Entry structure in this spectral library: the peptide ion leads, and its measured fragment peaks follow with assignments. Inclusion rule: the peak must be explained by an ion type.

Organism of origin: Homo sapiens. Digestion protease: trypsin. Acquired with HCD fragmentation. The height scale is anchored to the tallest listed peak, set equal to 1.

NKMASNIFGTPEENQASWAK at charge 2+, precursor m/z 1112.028
mz: 1159.539 I: 1.000 ion: y10
mz: 1464.677 I: 0.696 ion: y13
mz: 1317.610 I: 0.639 ion: y12
mz: 1103.522 I: 0.551 ion: parent-17(2+)
mz: 759.383 I: 0.416 ion: b7
mz: 1064.521 I: 0.406 ion: b10
mz: 906.449 I: 0.341 ion: b8
mz: 1103.023 I: 0.295 ion: parent-18(2+)
mz: 374.186 I: 0.291 ion: b3
mz: 445.223 I: 0.261 ion: b4
mz: 243.145 I: 0.251 ion: b2
mz: 404.230 I: 0.228 ion: y3
mz: 129.103 I: 0.225 ion: y1-18
mz: 491.261 I: 0.196 ion: y4
mz: 226.119 I: 0.172 ion: b2-17
mz: 218.150 I: 0.167 ion: y2
mz: 1046.509 I: 0.159 ion: b10-18
mz: 742.355 I: 0.149 ion: b7-17
mz: 532.255 I: 0.146 ion: b5
mz: 1577.758 I: 0.146 ion: y14
mz: 1260.590 I: 0.143 ion: y11
mz: 1850.872 I: 0.123 ion: y17 isotope
mz: 562.299 I: 0.122 ion: y5
mz: 1778.832 I: 0.119 ion: y16
mz: 804.402 I: 0.117 ion: y7
mz: 1691.792 I: 0.113 ion: y15
mz: 933.442 I: 0.101 ion: y8
mz: 889.427 I: 0.093 ion: b8-17
mz: 356.177 I: 0.091 ion: b3-18
mz: 963.473 I: 0.089 ion: b9
mz: 1849.872 I: 0.085 ion: y17
mz: 147.113 I: 0.083 ion: y1
mz: 741.372 I: 0.071 ion: b7-18
mz: 646.300 I: 0.069 ion: b6
mz: 1300.592 I: 0.063 ion: y12-17
mz: 669.285 I: 0.060 ion: internal-PEENQA
mz: 1446.659 I: 0.058 ion: y13-18
mz: 514.245 I: 0.037 ion: b5-18
mz: 629.272 I: 0.036 ion: b6-17
mz: 1299.594 I: 0.036 ion: y12-18
mz: 690.360 I: 0.035 ion: y6
mz: 1419.653 I: 0.035 ion: b13
mz: 1290.613 I: 0.031 ion: b12
mz: 982.456 I: 0.028 ion: y18-17(2+)
mz: 731.390 I: 0.027 ion: a7
mz: 866.903 I: 0.027 ion: b16(2+)
mz: 1732.793 I: 0.027 ion: b16
mz: 159.092 I: 0.027 ion: imm(W)
Match probability: 99%

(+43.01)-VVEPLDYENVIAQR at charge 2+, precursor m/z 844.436
mz: 1317.680 I: 1.000 ion: y11
mz: 1107.541 I: 0.384 ion: y9
mz: 143.082 I: 0.354 ion: b1
mz: 242.150 I: 0.334 ion: b2
mz: 992.516 I: 0.313 ion: y8
mz: 326.171 I: 0.241 ion: internal-VEP
mz: 829.452 I: 0.229 ion: y7
mz: 1220.630 I: 0.206 ion: y10
mz: 374.215 I: 0.198 ion: y3
mz: 700.410 I: 0.147 ion: y6
mz: 487.298 I: 0.144 ion: y4
mz: 1446.730 I: 0.133 ion: y12
mz: 229.118 I: 0.126 ion: internal-VE
mz: 175.119 I: 0.123 ion: y1
mz: 659.347 I: 0.074 ion: y11(2+)
mz: 136.076 I: 0.064 ion: imm(Y)
mz: 586.370 I: 0.062 ion: y5
mz: 201.123 I: 0.053 ion: internal-VE-28
mz: 732.324 I: 0.052 ion: internal-PLDYEN
Match probability: 99%

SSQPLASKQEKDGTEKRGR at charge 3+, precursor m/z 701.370
mz: 900.491 I: 1.000 ion: y16(2+)
mz: 600.663 I: 0.603 ion: y16(3+)
mz: 101.071 I: 0.486 ion: imm(Q)
mz: 402.228 I: 0.201 ion: y7(2+)
mz: 695.697 I: 0.168 ion: parent-17(3+)
mz: 795.422 I: 0.144 ion: y14(2+)
mz: 285.120 I: 0.106 ion: b3-18
mz: 695.367 I: 0.106 ion: parent-18(3+)
mz: 759.904 I: 0.093 ion: y13(2+)
mz: 147.077 I: 0.089 ion: a2
mz: 851.967 I: 0.074 ion: y15(2+)
mz: 891.482 I: 0.063 ion: y16-18(2+)
mz: 157.061 I: 0.059 ion: b2-18
mz: 803.448 I: 0.054 ion: y7
mz: 175.072 I: 0.046 ion: b2
mz: 303.130 I: 0.040 ion: b3
mz: 258.673 I: 0.039 ion: y4(2+)
mz: 1299.653 I: 0.036 ion: b12
mz: 216.098 I: 0.020 ion: internal-SQ
mz: 965.017 I: 0.019 ion: y17(2+) isotope
mz: 716.890 I: 0.017 ion: y12(2+) isotope
mz: 175.119 I: 0.017 ion: y1
mz: 643.346 I: 0.014 ion: y17(3+)
mz: 652.342 I: 0.014 ion: y11(2+)
mz: 716.390 I: 0.014 ion: y12(2+)
mz: 964.523 I: 0.014 ion: y17(2+)
mz: 513.267 I: 0.014 ion: b5
mz: 198.088 I: 0.013 ion: internal-SQ-18
mz: 672.357 I: 0.012 ion: y18(3+)
Match probability: 99%